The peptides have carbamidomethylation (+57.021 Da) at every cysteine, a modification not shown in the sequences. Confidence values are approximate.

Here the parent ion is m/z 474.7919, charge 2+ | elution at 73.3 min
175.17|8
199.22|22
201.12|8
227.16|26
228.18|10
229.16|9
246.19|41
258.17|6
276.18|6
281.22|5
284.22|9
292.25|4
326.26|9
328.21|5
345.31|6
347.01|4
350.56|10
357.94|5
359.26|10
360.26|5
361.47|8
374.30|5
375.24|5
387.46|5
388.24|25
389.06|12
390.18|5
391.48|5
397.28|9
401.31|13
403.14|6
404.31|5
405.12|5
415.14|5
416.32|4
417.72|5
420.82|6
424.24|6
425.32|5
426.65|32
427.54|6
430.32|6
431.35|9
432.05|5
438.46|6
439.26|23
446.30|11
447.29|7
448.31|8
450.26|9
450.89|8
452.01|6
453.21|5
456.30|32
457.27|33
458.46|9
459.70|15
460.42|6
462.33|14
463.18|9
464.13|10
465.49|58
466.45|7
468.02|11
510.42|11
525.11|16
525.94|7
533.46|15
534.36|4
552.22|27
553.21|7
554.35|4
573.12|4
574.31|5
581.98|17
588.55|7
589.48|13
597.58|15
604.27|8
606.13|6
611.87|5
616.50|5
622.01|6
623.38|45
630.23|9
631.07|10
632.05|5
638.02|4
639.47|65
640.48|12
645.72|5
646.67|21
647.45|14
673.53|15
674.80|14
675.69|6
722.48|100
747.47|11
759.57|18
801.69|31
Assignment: LLVALYKE - 99%
Monoisotopic mass: 947.5692 Da; Mass error: +0.1 ppm; Intensity explained: 31%; Protein: CBS domain pair protein (NWMN_1467, A0A0H3KGR4); Precursor neutral mass: 947.569 Da; Order taken from the database: none
Ions assigned: 199.22: a2; 227.16: b2; 258.17: y2-H2O; 276.18: y2; 326.26: b3; 397.28: b4; 439.26: y3; 465.49: prec-H2O^2; 510.42: b5; 552.22: y4; 553.21: y4 13C; 623.38: y5; 673.53: b6; 722.48: y6; 801.69: b7

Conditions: Organism: Staphylococcus aureus subsp. aureus str. Newman. Recorded for this sample: strain: Newman; material: cells; medium: chemically defined medium without methionine; treatment: methionine addition after methionine deprivation; dose: 10 mM methionine; time: 240 min after methionine addition; method: Orbitrap Elite, label-free. Cleaved with trypsin. Ions fragmented via CID. Fragment masses are of low resolution, good to about 0.5 m/z.